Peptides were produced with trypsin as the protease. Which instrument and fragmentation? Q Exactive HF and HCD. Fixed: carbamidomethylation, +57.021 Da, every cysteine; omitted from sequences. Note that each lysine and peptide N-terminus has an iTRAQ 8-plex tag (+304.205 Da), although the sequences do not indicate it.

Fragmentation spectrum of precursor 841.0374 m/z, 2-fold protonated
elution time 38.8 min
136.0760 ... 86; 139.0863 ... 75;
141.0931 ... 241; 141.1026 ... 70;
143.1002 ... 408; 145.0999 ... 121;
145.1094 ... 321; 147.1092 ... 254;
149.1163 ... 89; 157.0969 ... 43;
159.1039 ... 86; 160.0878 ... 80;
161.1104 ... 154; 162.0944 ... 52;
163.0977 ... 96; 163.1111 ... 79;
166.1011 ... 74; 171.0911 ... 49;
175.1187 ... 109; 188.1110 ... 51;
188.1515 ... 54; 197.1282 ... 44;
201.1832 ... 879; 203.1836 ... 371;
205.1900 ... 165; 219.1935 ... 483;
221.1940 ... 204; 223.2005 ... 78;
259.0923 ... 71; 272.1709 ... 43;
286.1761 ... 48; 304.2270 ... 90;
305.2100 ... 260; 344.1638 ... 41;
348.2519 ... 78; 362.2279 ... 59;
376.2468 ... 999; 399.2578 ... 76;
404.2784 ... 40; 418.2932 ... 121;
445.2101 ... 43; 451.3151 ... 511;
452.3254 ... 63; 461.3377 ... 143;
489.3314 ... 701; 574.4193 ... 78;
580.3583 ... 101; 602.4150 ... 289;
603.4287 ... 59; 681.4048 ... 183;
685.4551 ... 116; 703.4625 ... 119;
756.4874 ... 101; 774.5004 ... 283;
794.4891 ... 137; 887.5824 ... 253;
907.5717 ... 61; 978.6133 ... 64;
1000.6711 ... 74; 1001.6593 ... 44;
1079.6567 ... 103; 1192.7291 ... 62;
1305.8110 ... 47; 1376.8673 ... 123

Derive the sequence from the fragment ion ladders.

With m/z 841.0374 and charge 2+, the precursor has a neutral mass of 1680.060 Da.

Here is the y series, read from the C-terminus and starting from water plus a proton (19.018):
y1 451.3151: +432.2973 = K(+304.21)
y2 580.3583: +129.0432 = E
y3 681.4048: +101.0465 = T
y4 794.4891: +113.0843 = L/I
y5 907.5717: +113.0826 = L/I
y6 978.6133: +71.0416 = A
y7 1079.6567: +101.0434 = T
y8 1192.7291: +113.0724 = L/I
Going from the last y ion to the whole peptide (MH+): 488.34 = a mass that would fit A + L/I, after taking off the terminal +304.21

We read the b series from the N-terminus, starting from a proton (1.007):
b1 376.2468: +375.2395 = A with the terminal +304.21
b2 489.3314: +113.0846 = L/I
b3 602.4150: +113.0836 = L/I
b4 703.4625: +101.0475 = T
b5 774.5004: +71.0379 = A
b6 887.5824: +113.0820 = L/I
b7 1000.6711: +113.0887 = L/I
Remaining mass between the last b ion and MH+ - H2O: 662.39 = an unresolved gap

The peptide that matches is ALITAIITEK, with a calculated mass of 1680.065 Da. The steps do not tell L from I, so the letters chosen there are not shown by the ladders.

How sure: firm
What each peak is: 451.3151: y1; 580.3583: y2; 681.4048: y3; 794.4891: y4; 907.5717: y5; 978.6133: y6; 1079.6567: y7; 1192.7291: y8; 376.2468: b1; 489.3314: b2; 602.4150: b3; 703.4625: b4; 774.5004: b5; 887.5824: b6; 1000.6711: b7; 685.4551: b4-18; 756.4874: b5-18; 348.2519: a1; 461.3377: a2; 574.4193: a3; 286.1761: ITA internal; 399.2578: LITA internal; 305.2100: tag ion